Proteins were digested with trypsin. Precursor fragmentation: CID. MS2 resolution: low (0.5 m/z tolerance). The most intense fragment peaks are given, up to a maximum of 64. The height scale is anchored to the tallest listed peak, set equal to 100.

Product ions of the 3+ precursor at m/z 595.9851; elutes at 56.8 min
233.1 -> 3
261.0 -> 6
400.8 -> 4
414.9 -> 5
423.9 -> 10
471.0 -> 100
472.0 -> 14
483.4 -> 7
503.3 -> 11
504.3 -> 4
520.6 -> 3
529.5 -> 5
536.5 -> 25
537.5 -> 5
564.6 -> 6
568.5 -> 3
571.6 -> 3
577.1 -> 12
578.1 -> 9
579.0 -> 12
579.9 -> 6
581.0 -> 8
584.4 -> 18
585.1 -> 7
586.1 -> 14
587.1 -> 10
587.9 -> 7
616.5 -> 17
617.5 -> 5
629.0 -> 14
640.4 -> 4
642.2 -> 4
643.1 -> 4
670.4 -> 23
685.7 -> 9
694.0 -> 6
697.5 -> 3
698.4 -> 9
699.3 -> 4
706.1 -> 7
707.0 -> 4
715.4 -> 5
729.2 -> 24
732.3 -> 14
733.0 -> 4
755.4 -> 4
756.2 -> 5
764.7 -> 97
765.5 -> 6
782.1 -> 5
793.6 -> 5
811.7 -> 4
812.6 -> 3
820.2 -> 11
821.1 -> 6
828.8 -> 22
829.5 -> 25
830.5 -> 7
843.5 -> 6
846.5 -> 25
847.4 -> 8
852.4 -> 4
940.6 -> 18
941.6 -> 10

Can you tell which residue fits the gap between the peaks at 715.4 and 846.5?
gap=131.1; residue=methionine (M); residue mass=131.0

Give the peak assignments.
423.9 (b7^2) | 471.0 (y8^2) | 503.3 (y4) | 504.3 (y4 iso1) | 529.5 (b9^2) | 536.5 (y9^2) | 577.1 (b10-H2O^2) | 586.1 (b10^2) | 616.5 (y5) | 617.5 (y5 iso1) | 697.5 (b6-H2O) | 715.4 (b6) | 829.5 (y14^2 or b7-NH3) | 843.5 (y7) | 846.5 (b7) | 847.4 (b7 iso1) | 940.6 (y8) | 941.6 (y8 iso1)

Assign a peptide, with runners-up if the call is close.
QKDTLEMPNLIEVQK
Certainty: confident, 99%

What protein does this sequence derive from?
DNA-directed RNA polymerase subunit beta (rpoB, A0A1M5ZRY5, Butyrivibrio fibrisolvens), residues 22 to 36.